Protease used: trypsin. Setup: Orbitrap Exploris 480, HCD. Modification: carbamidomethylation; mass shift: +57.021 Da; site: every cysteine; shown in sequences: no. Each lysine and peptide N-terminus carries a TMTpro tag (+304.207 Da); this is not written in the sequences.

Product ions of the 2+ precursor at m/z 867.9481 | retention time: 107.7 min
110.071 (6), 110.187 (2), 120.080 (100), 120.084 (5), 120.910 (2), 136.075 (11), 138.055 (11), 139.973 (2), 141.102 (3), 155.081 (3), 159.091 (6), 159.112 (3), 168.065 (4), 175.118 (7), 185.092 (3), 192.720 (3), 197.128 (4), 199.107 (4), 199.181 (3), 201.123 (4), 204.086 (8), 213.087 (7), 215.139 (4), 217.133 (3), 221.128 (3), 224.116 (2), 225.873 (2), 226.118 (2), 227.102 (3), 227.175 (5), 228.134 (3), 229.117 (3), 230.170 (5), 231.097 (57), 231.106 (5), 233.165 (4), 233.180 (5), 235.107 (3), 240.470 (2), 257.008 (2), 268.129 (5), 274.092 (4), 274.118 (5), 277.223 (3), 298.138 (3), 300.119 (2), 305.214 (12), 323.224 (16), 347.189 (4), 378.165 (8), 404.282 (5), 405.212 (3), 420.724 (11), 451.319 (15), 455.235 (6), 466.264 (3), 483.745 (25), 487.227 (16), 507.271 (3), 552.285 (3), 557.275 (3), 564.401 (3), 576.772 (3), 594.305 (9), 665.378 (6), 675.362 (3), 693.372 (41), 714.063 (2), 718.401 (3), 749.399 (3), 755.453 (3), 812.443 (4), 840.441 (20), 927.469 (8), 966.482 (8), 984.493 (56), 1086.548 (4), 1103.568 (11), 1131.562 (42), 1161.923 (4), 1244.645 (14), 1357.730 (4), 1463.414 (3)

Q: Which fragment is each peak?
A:
231.097 → y2+ +PD
378.165 → y3+ +F
507.271 → b2+ +SD
594.305 → b3+ +S
693.372 → b4+ +V
840.441 → b5+ +F
927.469 → b6+ +S
984.493 → b7+ +G
1131.562 → b8+ +F
1244.645 → b9+ +L
1357.730 → b10+ +L
213.087 → y2-H2O+
675.362 → b4-H2O+
966.482 → b7-H2O+
665.378 → a4+
812.443 → a5+
1103.568 → a8+
199.181 → int. LL-CO
227.175 → int. LL
235.107 → int. FS
405.212 → int. SGFL
120.080 → F immonium
305.214 → intact tag

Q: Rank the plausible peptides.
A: SDSVFSGFLLFPD
Estimated confidence: confident
Could also be: none

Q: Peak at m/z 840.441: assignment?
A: At m/z 840.441 the ion is b5+, which denotes the first 5 residues (SDSVF), charge 1+.